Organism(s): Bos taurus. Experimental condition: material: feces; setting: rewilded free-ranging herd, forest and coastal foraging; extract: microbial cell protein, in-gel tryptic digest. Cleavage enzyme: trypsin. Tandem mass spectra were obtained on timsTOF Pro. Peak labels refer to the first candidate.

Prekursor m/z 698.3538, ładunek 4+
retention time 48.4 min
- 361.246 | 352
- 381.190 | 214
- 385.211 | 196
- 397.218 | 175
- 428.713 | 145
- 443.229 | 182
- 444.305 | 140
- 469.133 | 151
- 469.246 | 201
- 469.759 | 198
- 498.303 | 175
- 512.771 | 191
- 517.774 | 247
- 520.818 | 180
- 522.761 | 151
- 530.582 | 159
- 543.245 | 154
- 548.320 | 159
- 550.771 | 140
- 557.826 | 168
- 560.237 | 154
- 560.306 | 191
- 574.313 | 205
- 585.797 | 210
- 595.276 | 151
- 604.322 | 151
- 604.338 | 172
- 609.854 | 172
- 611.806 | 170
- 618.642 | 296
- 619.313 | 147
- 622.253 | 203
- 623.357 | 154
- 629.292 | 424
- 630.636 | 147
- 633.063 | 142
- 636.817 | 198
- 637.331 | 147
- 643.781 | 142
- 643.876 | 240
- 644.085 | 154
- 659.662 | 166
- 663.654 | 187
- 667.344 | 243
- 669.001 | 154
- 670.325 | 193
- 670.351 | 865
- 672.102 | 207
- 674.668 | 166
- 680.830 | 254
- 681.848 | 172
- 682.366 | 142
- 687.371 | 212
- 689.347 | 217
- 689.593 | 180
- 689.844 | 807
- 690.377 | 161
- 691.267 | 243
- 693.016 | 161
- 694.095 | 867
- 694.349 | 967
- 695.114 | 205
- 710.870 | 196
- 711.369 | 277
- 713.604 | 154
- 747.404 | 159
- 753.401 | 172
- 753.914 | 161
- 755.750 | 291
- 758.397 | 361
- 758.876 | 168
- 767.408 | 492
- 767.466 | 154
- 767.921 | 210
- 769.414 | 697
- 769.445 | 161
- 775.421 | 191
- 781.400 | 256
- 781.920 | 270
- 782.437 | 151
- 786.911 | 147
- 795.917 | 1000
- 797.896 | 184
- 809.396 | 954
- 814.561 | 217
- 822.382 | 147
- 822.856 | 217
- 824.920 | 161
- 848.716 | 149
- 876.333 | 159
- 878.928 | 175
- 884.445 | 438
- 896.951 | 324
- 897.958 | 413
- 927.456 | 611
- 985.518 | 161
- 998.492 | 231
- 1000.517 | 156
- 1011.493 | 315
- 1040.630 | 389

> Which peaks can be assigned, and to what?
mz,ion
361.246,y3
385.211,y7^2
469.246,b7^2
498.303,y4
517.774,b8^2
574.313,b9^2
618.642,y17^3
629.292,y11^2
667.344,b11^2
670.351,y6
674.668,b17^3
694.095,precursor-17^4
694.349,y19^3
710.870,b12^2
711.369,b12^2 iso1
758.397,b13-18^2
767.408,b13^2
769.414,y7
781.400,a6
786.911,b14-18^2
795.917,b14^2
809.396,b6
822.382,y15^2
878.928,y16^2
884.445,y8
896.951,b15^2
927.456,y17^2
998.492,y9
1011.493,b17^2

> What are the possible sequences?
YFRDQVKPIADSLGW(+15.99)NDVGDHLTK [high, 90%]